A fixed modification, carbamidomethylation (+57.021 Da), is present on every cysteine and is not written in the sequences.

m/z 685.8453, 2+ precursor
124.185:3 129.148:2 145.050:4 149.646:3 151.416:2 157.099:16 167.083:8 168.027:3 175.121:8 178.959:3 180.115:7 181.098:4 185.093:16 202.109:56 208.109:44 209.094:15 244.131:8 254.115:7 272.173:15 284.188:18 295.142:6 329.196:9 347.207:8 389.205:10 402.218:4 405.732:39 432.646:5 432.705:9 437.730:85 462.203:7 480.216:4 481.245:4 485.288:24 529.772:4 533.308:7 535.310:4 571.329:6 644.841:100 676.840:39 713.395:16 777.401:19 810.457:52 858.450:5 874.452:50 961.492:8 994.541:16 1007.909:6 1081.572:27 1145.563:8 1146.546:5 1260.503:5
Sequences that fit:
1. QPSPSPPM(ox)SVATR (near certain)
PTMs: oxidation on M8
Backbone bonds with an ion: 8 of 12
Matched peaks:
124.185 3 unknown
129.148 2 unknown
145.050 4 unknown
149.646 3 unknown
151.416 2 unknown
157.099 16 unknown
167.083 8 unknown
168.027 3 unknown
175.121 8 y1
178.959 3 unknown
180.115 7 unknown
181.098 4 unknown
185.093 16 unknown
202.109 56 unknown
208.109 44 b2-H2O
209.094 15 b2-NH3
244.131 8 unknown
254.115 7 unknown
272.173 15 unknown
284.188 18 unknown
295.142 6 b3-H2O
329.196 9 y3-H2O
347.207 8 y3
389.205 10 y7^2
402.218 4 unknown
405.732 39 y8-CH4SO^2
432.646 5 unknown
432.705 9 unknown
437.730 85 y8^2
462.203 7 unknown
480.216 4 b5-NH3
481.245 4 y9^2
485.288 24 unknown
529.772 4 y10^2
533.308 7 y5
535.310 4 unknown
571.329 6 unknown
644.841 100 unknown
676.840 39 prec-H2O^2
713.395 16 unknown
777.401 19 y7
810.457 52 y8-CH4SO
858.450 5 unknown
874.452 50 y8
961.492 8 y9
994.541 16 y10-CH4SO
1007.909 6 unknown
1081.572 27 y11-CH4SO
1145.563 8 y11
1146.546 5 unknown
1260.503 5 unknown

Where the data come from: Origin (species): Homo sapiens. Protein digestion was performed with trypsin. Peptide fragmentation: HCD.